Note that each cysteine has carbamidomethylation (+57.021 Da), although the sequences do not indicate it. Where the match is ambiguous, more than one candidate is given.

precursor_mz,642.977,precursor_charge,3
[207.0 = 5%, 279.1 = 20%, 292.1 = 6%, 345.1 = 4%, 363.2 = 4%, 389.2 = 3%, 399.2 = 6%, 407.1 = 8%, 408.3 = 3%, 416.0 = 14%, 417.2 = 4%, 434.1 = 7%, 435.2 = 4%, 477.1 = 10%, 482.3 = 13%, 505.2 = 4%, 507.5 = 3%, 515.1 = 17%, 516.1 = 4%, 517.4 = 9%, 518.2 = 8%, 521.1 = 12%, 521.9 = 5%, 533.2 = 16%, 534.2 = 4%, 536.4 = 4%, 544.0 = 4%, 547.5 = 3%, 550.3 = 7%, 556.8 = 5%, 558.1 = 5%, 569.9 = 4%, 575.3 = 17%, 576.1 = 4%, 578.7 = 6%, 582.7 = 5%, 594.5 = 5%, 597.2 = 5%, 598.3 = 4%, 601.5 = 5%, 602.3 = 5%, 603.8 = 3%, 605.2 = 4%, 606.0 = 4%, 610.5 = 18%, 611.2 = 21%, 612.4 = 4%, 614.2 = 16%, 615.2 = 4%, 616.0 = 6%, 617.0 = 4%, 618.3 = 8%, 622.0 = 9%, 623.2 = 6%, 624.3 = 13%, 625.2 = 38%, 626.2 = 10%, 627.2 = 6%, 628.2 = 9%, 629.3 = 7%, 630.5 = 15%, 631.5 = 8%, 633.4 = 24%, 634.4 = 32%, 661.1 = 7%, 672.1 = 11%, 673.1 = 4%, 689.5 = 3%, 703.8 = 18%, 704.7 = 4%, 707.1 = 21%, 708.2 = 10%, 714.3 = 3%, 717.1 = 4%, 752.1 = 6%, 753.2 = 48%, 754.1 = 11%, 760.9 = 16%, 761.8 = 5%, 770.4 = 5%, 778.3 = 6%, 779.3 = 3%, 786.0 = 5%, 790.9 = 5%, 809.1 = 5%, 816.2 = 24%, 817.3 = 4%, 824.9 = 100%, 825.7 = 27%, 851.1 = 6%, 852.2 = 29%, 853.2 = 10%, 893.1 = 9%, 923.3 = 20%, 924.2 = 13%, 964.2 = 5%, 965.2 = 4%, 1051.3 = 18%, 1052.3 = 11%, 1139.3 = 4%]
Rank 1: GAPHPASVVM(+15.99)ADAWNKPY
Certainty: 99%
Alternative assignments: none
Modifications: oxidation on M10
Elemental formula: C87H127N23O25S
Bonds covered: 9 of 17
Peptide ends: one end was not made by the enzyme
Order not fixed by the main ion series: G1-V8, P17-Y18
Annotation: y2 +PY at 279.1 | y3 +K at 407.1 | y4 +N at 521.1 | y5 +W at 707.1 | y6 +A at 778.3 | y7 +D at 893.1 | y8 +A at 964.2 | b8 at 717.1 | b9 +V at 816.2 | b10++ +M(+15.99) at 482.3 | b11++ +A at 517.4 | b12++ +D at 575.3 | b13++ +A at 611.2 | b14++ +W at 703.8 | b15++ +N at 760.9 | b16++ +K at 824.9 | y4 M+1 at 521.9 | y5 M+1 at 708.2 | y6 M+1 at 779.3 | b9 M+1 at 817.3

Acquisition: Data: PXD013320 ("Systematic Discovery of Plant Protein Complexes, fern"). Taxonomy: Ceratopteris richardii. The sample: run type: fraction series; material: frond extract; extract: native extract, size exclusion chromatography. The digest was prepared with trypsin. Measurements were performed with Orbitrap Fusion as the instrument. Expect fragment mass errors of up to 0.5 m/z.